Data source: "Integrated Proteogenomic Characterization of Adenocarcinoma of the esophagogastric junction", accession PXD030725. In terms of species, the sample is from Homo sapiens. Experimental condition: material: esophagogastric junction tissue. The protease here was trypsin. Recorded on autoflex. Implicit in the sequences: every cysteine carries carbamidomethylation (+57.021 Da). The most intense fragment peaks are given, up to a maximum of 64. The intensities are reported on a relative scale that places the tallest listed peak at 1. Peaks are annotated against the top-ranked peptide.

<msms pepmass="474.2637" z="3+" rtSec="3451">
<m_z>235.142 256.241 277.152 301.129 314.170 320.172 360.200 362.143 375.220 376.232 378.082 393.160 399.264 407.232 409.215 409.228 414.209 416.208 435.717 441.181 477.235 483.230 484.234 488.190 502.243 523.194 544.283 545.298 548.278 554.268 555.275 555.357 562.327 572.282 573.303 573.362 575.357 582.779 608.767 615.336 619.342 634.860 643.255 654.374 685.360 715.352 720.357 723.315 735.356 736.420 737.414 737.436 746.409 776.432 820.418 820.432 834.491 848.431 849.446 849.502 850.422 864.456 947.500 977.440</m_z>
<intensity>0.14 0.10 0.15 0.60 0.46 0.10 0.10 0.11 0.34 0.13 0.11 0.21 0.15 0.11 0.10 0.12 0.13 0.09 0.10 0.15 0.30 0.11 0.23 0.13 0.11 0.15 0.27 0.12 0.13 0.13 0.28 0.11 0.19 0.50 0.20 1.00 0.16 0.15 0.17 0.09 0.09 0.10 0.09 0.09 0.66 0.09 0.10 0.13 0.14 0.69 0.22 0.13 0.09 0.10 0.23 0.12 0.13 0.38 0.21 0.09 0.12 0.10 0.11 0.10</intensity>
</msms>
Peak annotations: 375.22 [y3], 573.36 [y5], 736.42 [y6], 849.50 [y7], 301.13 [b2], 414.21 [b3], 572.28 [b5], 685.36 [b6], 848.43 [b7], 947.50 [b8], 555.36 [y5-H2O], 360.20 [y6-NH3(2+)], 483.23 [b4-H2O], 554.27 [b5-H2O], 544.28 [a5], 820.43 [a7], 277.15 [internal LY], 314.17 [internal VVD], 409.22 [internal HISA], 477.24 [internal YVVD]
Ranked matches:
1. YHISALYVVDLK - 99%
Formula: C68H105N15O18 | Calculated mass: 1419.7762 Da | Cleavages seen: 7 of 11 | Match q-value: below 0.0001 | Precursor neutral mass: 1419.769 Da